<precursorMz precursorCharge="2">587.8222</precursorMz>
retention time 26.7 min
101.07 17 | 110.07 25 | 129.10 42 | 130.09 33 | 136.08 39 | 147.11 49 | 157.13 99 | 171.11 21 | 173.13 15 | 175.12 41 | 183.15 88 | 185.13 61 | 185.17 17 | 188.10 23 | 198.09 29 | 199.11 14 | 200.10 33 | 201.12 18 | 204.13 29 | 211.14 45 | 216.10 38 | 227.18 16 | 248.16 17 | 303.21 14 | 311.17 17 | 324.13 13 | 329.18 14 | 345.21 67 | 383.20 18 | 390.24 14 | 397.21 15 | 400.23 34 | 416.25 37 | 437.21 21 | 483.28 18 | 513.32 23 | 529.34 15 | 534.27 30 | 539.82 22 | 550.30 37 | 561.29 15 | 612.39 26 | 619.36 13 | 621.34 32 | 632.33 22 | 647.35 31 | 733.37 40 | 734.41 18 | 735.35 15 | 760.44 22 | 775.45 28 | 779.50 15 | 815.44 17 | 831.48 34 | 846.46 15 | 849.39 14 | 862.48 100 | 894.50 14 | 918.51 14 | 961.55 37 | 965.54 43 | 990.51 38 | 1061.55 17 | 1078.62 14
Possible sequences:
1) LAGSLTAGDELK | confident, 99%
Calculated monoisotopic mass: 1173.6241 Da | Error: +4.9 ppm | Intensity explained: 29% | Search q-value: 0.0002 | Precursor neutral mass: 1173.630 Da
Marked peaks: y_1-18 at 129.10, y_1-17 at 130.09, y_1 at 147.11, a_2 at 157.13, b_2 at 185.13, int(AGS-18) at 198.09, int(AGS) at 216.10, b_4-18 at 311.17, b_4 at 329.18, y_5 at 561.29, y_6 at 632.33, y_7 at 733.37, y_8 at 846.46, y_10 at 990.51, y_11 at 1061.55

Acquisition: The proteins were cleaved with trypsin. Spectrometer: Q Exactive.